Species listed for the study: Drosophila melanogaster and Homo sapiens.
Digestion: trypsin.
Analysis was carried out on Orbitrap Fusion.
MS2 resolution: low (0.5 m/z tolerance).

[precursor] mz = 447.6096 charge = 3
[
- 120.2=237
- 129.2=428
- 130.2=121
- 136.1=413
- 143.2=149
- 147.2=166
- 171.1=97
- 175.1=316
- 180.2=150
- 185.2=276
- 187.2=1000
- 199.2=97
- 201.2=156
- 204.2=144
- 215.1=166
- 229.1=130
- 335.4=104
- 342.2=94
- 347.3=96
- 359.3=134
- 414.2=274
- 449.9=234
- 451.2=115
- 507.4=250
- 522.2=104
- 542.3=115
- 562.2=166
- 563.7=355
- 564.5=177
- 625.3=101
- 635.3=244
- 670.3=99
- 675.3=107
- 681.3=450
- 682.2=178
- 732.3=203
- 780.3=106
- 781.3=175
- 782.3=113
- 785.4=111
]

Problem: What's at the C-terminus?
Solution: Lysine, symbol K.

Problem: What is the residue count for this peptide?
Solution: 12 residues long.

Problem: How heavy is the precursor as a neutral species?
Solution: It comes to 1339.807 Da, via (m/z − 1.00728) × 3.

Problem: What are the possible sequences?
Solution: TLLDLDKKPLGK
Estimated probability: 99%

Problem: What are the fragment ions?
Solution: 147.2 -> y1 | 204.2 -> y2 | 414.2 -> y4 | 542.3 -> y5 | 670.3 -> y6 | 785.4 -> y7 | 449.9 -> y8^2+ | 507.4 -> y9^2+ | 563.7 -> y10^2+ | 215.1 -> b2 | 129.2 -> y1-H2O | 187.2 -> a2

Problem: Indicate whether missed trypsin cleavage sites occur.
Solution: Yes; the enzyme missed 1, after K7.